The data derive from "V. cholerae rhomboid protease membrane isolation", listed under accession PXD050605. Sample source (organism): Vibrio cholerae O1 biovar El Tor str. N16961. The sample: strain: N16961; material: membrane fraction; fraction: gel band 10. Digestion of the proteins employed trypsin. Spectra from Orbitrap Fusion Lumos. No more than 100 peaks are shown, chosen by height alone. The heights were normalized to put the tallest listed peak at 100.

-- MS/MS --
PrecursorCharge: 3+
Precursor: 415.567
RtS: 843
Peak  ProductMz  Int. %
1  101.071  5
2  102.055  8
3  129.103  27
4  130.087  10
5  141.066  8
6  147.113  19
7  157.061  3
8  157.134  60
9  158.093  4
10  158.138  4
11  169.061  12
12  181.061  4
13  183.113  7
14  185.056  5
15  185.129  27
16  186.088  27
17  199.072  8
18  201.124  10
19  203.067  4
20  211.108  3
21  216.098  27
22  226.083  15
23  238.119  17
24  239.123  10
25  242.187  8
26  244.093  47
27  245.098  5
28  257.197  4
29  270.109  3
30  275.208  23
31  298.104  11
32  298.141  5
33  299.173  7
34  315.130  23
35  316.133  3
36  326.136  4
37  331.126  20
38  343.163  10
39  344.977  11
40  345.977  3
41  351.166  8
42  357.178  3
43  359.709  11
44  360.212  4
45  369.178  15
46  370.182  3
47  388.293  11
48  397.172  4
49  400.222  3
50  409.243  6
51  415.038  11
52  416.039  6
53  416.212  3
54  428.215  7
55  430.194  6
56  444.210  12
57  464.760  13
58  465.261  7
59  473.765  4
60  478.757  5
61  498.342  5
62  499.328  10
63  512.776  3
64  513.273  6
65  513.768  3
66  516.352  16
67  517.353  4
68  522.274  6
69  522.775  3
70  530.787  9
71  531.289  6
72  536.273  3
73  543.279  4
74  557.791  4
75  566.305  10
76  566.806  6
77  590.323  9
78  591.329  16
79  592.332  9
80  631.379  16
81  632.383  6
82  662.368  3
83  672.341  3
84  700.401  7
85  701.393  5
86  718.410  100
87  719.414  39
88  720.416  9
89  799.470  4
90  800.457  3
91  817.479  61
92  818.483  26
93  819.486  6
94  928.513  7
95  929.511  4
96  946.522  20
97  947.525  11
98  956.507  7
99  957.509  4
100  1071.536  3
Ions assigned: y6 at 718.410; y7 at 817.479; a2 at 157.134; internal NE at 244.093; y6 iso1 at 719.414; b2 at 185.129; internal NE-CO at 216.098; y1-H2O at 129.103; internal AN at 186.088; y7 iso1 at 818.483; internal ANE at 315.130; y2 at 275.208; internal SDQ at 331.126; y8 at 946.522; y1 at 147.113; y5 at 631.379; y4 at 516.352; internal NE-H2O at 226.083; y8-H2O++ at 464.760; internal SDQL at 444.210; y6++ at 359.709; y3 at 388.293; y8 iso1 at 947.525; internal NEV at 343.163; y1-NH3 at 130.087; y10++ at 566.305; y4-NH3 at 499.328; y9++ at 530.787; y6 iso2 at 720.416; E immonium at 102.055; internal LK at 242.187; b4 at 428.215; y8-H2O++ iso1 at 465.261; y6-H2O at 700.401; y8-H2O at 928.513; b3 at 299.173; internal NEVS at 430.194; y7 iso2 at 819.486; y9-NH3++ at 522.274; y10++ iso1 at 566.806; y9++ iso1 at 531.289; y7++ at 409.243; y5 iso1 at 632.383; Q immonium at 101.071; y4-H2O at 498.342; internal NE iso1 at 245.098; internal SD-H2O at 185.056; a2 iso1 at 158.138; internal SD at 203.067; y10-NH3++ at 557.791; y2-H2O at 257.197; y8++ at 473.765; y4 iso1 at 517.353; y7-H2O at 799.470; y6++ iso1 at 360.212; y8-H2O iso1 at 929.511; internal AN-CO at 158.093; y9-NH3++ iso1 at 522.775; internal ANE iso1 at 316.133; internal DQL at 357.178; y7-NH3 at 800.457; a4 at 400.222
Potential peptides:
* LANEVSDQLKK (99%)
Calculated monoisotopic mass: 1243.6772 Da
Cleavages seen: 10 of 10
Protein's organism: Vibrio cholerae
Neutral mass: 1243.679 Da
Order taken from the database: none